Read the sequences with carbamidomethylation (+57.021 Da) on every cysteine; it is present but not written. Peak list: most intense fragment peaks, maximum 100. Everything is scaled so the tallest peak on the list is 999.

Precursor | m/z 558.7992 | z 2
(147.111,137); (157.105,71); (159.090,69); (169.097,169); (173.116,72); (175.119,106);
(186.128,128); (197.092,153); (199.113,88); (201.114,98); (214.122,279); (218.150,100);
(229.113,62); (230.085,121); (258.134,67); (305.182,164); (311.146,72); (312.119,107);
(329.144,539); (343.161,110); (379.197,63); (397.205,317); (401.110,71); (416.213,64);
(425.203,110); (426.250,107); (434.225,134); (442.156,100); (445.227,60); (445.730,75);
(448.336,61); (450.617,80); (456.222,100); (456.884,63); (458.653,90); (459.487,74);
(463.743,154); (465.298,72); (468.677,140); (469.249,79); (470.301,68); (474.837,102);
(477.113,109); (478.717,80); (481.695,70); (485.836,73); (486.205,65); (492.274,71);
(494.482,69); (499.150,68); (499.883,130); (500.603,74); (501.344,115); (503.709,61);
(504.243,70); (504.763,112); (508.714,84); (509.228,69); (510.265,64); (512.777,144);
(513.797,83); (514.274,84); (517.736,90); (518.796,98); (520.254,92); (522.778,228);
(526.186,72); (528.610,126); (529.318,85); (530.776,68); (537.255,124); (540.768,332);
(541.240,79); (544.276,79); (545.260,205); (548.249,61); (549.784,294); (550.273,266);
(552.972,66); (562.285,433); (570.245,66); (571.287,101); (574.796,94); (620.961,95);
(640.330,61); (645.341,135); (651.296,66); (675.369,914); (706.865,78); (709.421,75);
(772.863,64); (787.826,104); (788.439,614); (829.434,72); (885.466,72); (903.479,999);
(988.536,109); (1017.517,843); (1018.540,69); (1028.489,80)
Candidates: {"VNDLLQESAK": "confident, 99%"}
Elemental formula: C47H81N13O18
Theoretical neutral mass: 1115.5823 Da
Precursor mass error: +1.4 ppm
Intensity explained: 45%
Protein's organism: Toxoplasma gondii
Observed mass: 1115.584 Da
Order taken from the database: none
Peak assignments: y1 at 147.111, y2 at 218.150, y3 at 305.182, y4 at 434.225, y5 at 562.285, y6 at 675.369, y7 at 788.439, y8 at 903.479, y9 at 1017.517, b2 at 214.122, b3 at 329.144, y4-H2O at 416.213, y5-H2O at 544.276, y5-NH3 at 545.260, y8-H2O at 885.466, b2-NH3 at 197.092, b3-NH3 at 312.119, b4-NH3 at 425.203, precursor-H2O(2+) at 549.784, int. NDL at 343.161

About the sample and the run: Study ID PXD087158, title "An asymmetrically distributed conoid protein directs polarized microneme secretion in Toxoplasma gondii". Taxon: Toxoplasma gondii ME49. Sample conditions: extract: streptavidin enrichment of biotinylated proteins, in-gel tryptic digest. enzyme=trypsin.